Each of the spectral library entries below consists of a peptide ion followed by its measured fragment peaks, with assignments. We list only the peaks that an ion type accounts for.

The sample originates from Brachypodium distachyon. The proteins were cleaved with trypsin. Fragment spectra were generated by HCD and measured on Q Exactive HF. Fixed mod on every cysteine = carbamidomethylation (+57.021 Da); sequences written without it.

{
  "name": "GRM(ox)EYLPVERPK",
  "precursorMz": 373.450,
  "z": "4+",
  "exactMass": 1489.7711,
  "mzs": [129.102,130.087,136.076,147.113,197.104,214.129,244.165,363.219,385.219,426.208,490.208,529.311,589.274,628.379,653.271,725.426],
  "intensities": [928,326,1000,742,101,67,135,350,78,67,262,346,64,371,182,77],
  "ion": ["y1-H2O","y1-NH3","imm. Y","y1","b2-NH3","b2","y2","y6^2+","internal-VER","b4-CH4SO","b4","y4","b5-CH4SO","y5","b5","y6"]
}
Estimated probability: 0.99